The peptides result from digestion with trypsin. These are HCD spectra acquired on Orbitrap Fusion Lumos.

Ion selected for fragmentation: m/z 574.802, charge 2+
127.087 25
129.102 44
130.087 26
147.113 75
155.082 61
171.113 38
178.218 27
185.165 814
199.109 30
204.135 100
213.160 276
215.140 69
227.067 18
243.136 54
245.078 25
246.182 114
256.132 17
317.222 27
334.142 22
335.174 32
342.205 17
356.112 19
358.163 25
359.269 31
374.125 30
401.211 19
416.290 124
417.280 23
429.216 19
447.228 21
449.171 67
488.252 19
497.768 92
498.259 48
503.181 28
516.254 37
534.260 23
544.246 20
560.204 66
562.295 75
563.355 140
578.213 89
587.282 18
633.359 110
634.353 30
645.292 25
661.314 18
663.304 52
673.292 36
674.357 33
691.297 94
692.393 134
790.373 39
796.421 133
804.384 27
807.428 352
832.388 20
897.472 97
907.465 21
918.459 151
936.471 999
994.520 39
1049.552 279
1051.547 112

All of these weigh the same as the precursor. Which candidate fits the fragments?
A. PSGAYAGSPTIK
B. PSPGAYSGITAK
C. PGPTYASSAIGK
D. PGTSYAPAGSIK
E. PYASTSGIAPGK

C
The b and y ion matches total 3 for A, 2 for B, 13 for C, 6 for D and 3 for E.

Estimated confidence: 0.99
Ion assignments:
147.11: y1
204.14: y2
317.22: y3
633.36: y7
796.42: y8
897.47: y9
994.52: y10
497.77: y10^2
1051.55: y11
155.08: b2
516.25: b5
587.28: b6
832.39: b9
129.10: y1-H2O
130.09: y1-NH3
335.17: b4-H2O
127.09: a2
488.25: a5